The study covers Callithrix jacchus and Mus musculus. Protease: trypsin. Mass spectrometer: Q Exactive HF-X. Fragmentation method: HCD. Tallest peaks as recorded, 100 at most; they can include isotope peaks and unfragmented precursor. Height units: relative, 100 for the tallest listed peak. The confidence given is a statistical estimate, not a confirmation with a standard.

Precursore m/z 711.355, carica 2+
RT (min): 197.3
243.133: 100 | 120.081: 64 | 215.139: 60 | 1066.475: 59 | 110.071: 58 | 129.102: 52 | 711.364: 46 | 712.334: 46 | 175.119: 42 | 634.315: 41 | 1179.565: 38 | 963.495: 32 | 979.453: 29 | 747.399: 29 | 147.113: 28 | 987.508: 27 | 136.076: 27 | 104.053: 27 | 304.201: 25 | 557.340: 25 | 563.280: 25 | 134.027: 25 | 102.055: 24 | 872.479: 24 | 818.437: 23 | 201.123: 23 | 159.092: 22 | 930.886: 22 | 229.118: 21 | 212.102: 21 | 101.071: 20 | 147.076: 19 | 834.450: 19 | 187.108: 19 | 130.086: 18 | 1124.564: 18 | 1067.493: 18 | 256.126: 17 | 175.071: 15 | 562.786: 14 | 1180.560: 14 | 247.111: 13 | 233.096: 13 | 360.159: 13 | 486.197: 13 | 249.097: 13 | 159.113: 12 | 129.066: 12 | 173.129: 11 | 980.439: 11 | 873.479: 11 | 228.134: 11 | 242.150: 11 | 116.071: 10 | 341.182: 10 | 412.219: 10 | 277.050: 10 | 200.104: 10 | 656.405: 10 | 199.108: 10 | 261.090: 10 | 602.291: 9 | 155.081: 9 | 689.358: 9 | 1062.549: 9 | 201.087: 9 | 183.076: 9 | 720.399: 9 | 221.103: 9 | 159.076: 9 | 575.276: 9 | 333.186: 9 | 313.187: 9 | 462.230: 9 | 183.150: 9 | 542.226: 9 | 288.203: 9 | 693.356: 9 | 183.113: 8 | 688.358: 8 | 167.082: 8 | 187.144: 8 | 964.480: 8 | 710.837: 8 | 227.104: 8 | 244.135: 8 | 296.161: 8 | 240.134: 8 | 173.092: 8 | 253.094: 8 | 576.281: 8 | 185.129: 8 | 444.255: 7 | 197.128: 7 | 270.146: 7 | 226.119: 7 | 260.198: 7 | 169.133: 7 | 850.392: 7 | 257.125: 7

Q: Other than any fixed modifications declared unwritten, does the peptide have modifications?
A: Yes: carboxymethylation on C5.

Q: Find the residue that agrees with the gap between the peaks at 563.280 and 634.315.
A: Taking the difference yields 71.035, in agreement with alanine (A), residue mass 71.037.

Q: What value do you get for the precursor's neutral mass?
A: 1420.695 Da, found by subtracting 1.00728 from the m/z and multiplying the difference by 2.

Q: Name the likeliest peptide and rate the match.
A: IEISC(+58.01)ALATEASR [0.90]

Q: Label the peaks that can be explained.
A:
* 243.133 = b2
* 215.139 = a2
* 1066.475 = y10
* 175.119 = y1
* 634.315 = y6
* 1179.565 = y11
* 979.453 = y9
* 747.399 = y7
* 563.280 = y5
* 102.055 = imm(E)
* 818.437 = y8
* 1180.560 = y11 M+1
* 333.186 = y3
* 462.230 = y4
* 244.135 = b2 M+1
Probably mixed in: SSVC(+58.01)DC(+58.01)DALHDSESPLLAR/3 at m/z 711.97, with b2 175.071, y6 656.405, y8 872.479, y9 987.508, y10 1124.564